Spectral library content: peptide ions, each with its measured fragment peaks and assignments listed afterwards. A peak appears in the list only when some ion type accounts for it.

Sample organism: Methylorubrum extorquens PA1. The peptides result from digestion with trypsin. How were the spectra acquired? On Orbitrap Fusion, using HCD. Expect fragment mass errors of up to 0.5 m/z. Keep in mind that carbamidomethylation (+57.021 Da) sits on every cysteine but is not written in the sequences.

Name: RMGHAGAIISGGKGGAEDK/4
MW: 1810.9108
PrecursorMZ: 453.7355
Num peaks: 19
129.05 688 a1 or y1-H2O
147.09 236 y1
241.65 623 b4++
262.19 377 y2
277.26 333 b5++
305.76 319 b6++
327.25 195 b3-H2O
341.45 999 b7++
345.29 116 b3
397.84 498 b8++
449.46 241 parent-H2O++++
482.44 226 b4
498.02 106 b10++
510.07 526 y11++
519.47 125 y5
576.38 266 y6
577.44 110 y6 isotope
681.54 250 b7
905.55 142 y10
Confidence: 99%

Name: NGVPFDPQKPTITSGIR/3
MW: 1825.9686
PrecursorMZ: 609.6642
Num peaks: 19
120.29 23 immonium F
172.04 225 b2
253.25 29 b3-H2O
254.16 128 b3-NH3
271.09 333 b3
422.93 51 y8++
487.00 32 y9++
519.69 86 y14+++
533.31 27 y5
599.40 205 y11++
656.89 45 y12++
730.65 81 y13++
779.20 999 y14++
844.63 237 y8
845.74 79 y8 isotope
972.69 42 y9
973.68 30 y9 isotope
1197.83 74 y11
1198.88 36 y11 isotope
Confidence: 99%

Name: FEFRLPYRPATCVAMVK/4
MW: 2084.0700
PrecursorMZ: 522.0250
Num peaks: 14
120.13 669 immonium F
129.09 179 y1-H2O
147.11 153 y1
246.12 112 y2
249.07 214 a2
277.12 59 b2
377.26 105 y3
448.32 141 y4
547.41 73 y5
604.31 999 b9++
647.07 897 y16+++ or b16+++
690.34 149 y6-NH3 or b11++
696.83 97 y12++
770.25 180 b12++
Confidence: 99%